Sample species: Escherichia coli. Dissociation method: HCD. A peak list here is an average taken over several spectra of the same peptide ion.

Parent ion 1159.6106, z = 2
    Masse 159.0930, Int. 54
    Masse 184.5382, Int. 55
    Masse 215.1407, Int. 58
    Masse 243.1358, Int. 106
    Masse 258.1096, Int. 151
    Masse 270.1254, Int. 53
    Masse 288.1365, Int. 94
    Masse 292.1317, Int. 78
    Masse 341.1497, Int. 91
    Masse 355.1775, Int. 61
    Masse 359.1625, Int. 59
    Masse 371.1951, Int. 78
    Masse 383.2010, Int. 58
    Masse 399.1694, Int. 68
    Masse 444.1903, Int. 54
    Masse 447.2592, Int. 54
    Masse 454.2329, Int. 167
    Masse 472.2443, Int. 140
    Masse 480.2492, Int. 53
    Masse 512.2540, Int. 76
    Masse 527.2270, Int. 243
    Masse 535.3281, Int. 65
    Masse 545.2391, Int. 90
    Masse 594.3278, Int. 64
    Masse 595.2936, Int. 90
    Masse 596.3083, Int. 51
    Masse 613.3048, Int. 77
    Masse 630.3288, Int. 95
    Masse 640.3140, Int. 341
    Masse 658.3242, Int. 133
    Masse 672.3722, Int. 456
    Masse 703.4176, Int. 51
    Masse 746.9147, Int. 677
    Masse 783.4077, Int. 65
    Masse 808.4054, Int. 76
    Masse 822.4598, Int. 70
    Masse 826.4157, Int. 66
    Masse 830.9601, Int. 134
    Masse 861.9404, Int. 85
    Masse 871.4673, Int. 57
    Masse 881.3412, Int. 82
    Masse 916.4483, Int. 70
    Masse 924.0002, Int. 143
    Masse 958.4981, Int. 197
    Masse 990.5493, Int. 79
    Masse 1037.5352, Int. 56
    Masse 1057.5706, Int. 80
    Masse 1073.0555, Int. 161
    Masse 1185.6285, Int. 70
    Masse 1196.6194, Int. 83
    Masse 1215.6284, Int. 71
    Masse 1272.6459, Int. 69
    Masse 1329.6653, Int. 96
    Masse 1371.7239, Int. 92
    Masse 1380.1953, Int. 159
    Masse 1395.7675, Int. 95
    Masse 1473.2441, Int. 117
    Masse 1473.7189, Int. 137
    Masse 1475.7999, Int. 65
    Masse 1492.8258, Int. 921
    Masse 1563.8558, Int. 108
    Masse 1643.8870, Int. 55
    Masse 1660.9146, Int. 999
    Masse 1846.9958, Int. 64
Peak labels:
1660.9146,y16
1492.8258,y14
746.9147,y14^2
672.3722,y6
640.3140,b6-H2O
958.4981,y9
454.2329,b5-H2O
258.1096,b3
924.0002,y17^2
472.2443,b5
830.9601,y16^2
658.3242,b6
1563.8558,y15
243.1358,int(EI)
630.3288,a6
1395.7675,y13
288.1365,int(TW)
1057.5706,y10
371.1951,b4
808.4054,b8-H2O
1185.6285,y11
826.4157,b8
535.3281,int(PPIQV)
783.4077,y7-NH3
1475.7999,y14-NH3
1846.9958,y17
355.1775,int(WPA)
215.1407,int(IT)
871.4673,y8
1643.8870,y16-NH3
159.0930,immonium W
447.2592,y4
270.1254,int(TW-H2O)
Candidates, best first: {"AGEITWPAPPIQVSAQPQTAQK": 0.99}
Modified residues: none
Explained intensity: 69%
Bond coverage: 13 of 21
Order not shown by the fragments: A1-E3, P10-I11, A15-Q16, P17-Q18, T19-K22